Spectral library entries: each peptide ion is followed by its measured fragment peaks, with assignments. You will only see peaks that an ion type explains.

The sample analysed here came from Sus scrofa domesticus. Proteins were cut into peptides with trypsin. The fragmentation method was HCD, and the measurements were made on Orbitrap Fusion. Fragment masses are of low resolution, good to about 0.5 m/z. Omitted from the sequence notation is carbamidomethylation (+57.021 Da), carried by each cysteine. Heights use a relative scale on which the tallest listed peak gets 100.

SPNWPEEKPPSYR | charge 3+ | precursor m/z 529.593
m/z: 136.15 | intensity: 25 | ion: Y immonium
m/z: 157.10 | intensity: 26 | ion: a2 or y1-H2O
m/z: 175.13 | intensity: 22 | ion: y1
m/z: 185.05 | intensity: 24 | ion: b2
m/z: 310.31 | intensity: 46 | ion: y5++
m/z: 356.25 | intensity: 20 | ion: b6++
m/z: 457.33 | intensity: 15 | ion: a4
m/z: 522.43 | intensity: 39 | ion: y4
m/z: 523.44 | intensity: 17 | ion: y4 isotope
m/z: 552.13 | intensity: 35 | ion: y9++
m/z: 619.48 | intensity: 100 | ion: y5
m/z: 620.52 | intensity: 40 | ion: y5 isotope
m/z: 747.59 | intensity: 14 | ion: y6
m/z: 876.74 | intensity: 15 | ion: y7
m/z: 1102.82 | intensity: 18 | ion: y9
Probability: 0.99

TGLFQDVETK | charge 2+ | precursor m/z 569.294
m/z: 120.15 | intensity: 36 | ion: F immonium
m/z: 129.11 | intensity: 36 | ion: y1-H2O
m/z: 131.11 | intensity: 27 | ion: a2
m/z: 147.17 | intensity: 32 | ion: y1
m/z: 159.02 | intensity: 66 | ion: b2
m/z: 244.19 | intensity: 19 | ion: a3
m/z: 248.07 | intensity: 50 | ion: y2
m/z: 272.13 | intensity: 46 | ion: b3
m/z: 359.16 | intensity: 33 | ion: y3-H2O
m/z: 377.12 | intensity: 19 | ion: y3
m/z: 476.24 | intensity: 27 | ion: y4
m/z: 591.27 | intensity: 50 | ion: y5
m/z: 592.31 | intensity: 18 | ion: y5 isotope
m/z: 701.41 | intensity: 23 | ion: y6-H2O
m/z: 719.42 | intensity: 55 | ion: y6
m/z: 720.41 | intensity: 20 | ion: y6 isotope
m/z: 866.47 | intensity: 100 | ion: y7
m/z: 867.57 | intensity: 47 | ion: y7 isotope
m/z: 1036.61 | intensity: 14 | ion: y9
Probability: 0.99